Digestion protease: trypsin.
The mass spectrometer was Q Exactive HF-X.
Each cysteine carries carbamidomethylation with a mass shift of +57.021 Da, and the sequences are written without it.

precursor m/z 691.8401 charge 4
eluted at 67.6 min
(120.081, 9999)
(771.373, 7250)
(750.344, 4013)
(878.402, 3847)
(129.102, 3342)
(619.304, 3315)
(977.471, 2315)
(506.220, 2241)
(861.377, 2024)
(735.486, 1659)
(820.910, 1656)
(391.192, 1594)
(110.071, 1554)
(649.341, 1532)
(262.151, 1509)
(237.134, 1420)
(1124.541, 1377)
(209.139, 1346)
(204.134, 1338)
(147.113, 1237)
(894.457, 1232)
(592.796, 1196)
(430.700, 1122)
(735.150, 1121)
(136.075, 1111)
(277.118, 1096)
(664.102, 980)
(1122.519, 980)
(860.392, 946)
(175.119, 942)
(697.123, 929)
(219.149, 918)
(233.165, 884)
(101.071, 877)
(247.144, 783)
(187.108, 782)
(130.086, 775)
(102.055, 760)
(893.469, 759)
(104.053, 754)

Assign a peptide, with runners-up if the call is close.
HVFKLQGMENLEDVFVQMLDESR
Assignment confidence: 99%

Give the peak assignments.
y1 175.119 | y2 262.151 | y3 391.192 | y4 506.220 | y5 619.304 | y6 750.344 | y7 878.402 | y8 977.471 | y9 1124.541 | b2 237.134 | b10(2+) 592.796 | b11(2+) 649.341 | b13(2+) 771.373 | b14(2+) 820.910 | y7-H2O 860.392 | y7-NH3 861.377 | y7-H2O(2+) 430.700 | a2 209.139 | int. VF-CO 219.149 | int. VF 247.144 | imm Q 101.071 | imm E 102.055 | imm M 104.053 | imm H 110.071 | imm F 120.081

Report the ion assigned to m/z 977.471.
Assignment for m/z 977.471: y8, i.e. the last 8 residues (VQMLDESR), charge 1+.

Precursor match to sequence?
The computed m/z is 691.8413; the error is therefore -1.7 ppm.